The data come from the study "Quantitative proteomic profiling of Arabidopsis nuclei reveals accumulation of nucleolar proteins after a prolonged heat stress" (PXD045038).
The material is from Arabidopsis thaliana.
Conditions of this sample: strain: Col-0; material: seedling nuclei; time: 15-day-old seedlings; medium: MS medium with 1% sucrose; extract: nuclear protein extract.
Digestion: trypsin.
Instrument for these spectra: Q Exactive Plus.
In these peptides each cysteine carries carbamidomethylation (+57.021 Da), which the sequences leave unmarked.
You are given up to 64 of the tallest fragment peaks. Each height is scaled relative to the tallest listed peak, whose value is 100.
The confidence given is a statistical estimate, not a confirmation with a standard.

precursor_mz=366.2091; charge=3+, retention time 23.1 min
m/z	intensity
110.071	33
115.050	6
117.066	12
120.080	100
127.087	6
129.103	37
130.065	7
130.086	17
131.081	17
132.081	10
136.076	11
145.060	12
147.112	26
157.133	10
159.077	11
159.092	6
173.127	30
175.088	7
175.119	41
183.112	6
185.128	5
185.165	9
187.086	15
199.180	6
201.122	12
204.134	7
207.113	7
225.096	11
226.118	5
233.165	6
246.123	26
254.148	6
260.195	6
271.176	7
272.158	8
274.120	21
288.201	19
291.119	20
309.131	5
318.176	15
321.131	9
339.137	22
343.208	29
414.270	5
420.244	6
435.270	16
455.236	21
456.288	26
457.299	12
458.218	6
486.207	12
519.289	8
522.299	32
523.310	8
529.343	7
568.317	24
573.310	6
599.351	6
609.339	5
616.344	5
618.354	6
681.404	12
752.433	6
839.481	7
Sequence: GSLSAILHGNK
Confidence: moderate, 70%
Also possible: GSLSALLHGNK [very weak, 25%]
Mass alone cannot separate the I and L versions.
Explained peaks, taking the likeliest candidate: 147.112 [y(1)] | 131.081 [y(2)(2+)] | 318.176 [y(3)] | 455.236 [y(4)] | 568.317 [y(5)] | 681.404 [y(6)] | 752.433 [y(7)] | 839.481 [y(8)] | 420.244 [y(8)(2+)] | 145.060 [b(2)] | 129.103 [y(1)-18] | 130.086 [y(1)-17] | 117.066 [a(2)] | 254.148 [LSA-18 internal] | 272.158 [LSA internal] | 309.131 [HGN internal] | 435.270 [AILH internal] | 110.071 [H immonium]